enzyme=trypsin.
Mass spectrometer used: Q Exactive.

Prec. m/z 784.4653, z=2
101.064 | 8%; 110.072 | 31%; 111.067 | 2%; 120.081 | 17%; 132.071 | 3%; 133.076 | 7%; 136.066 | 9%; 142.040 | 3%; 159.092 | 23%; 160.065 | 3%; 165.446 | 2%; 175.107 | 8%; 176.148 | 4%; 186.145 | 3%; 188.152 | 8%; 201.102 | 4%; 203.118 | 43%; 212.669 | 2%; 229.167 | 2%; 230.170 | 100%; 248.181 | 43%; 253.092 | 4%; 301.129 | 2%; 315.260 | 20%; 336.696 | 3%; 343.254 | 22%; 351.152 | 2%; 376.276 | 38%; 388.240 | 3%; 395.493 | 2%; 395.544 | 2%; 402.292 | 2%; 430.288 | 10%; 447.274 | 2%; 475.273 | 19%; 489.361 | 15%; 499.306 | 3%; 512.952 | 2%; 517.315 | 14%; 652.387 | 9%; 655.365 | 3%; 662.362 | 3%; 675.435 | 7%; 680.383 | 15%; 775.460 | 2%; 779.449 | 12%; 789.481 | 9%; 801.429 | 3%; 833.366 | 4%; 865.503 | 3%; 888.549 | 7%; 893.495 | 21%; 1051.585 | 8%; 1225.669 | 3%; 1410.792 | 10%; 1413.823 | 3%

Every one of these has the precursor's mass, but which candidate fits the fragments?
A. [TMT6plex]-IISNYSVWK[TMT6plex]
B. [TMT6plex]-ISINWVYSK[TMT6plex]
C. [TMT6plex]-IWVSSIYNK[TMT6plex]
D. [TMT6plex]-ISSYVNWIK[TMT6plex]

Selected: D, [TMT6plex]-ISSYVNWIK[TMT6plex].

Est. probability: 0.99
Fragment assignments: 159.09 = Imm-W, 230.17 = tag ion, 315.26 = a1, 343.25 = b1, 376.28 = y1, 402.29 = a2, 430.29 = b2, 489.36 = y2, 499.31 = b3-H2O, 517.32 = b3, 652.39 = a4, 662.36 = b4-H2O, 675.44 = y3, 680.38 = b4, 775.46 = parent-H2O²⁺, 779.45 = b5, 789.48 = y4, 865.50 = a6, 888.55 = y5, 893.50 = b6, 1225.67 = y8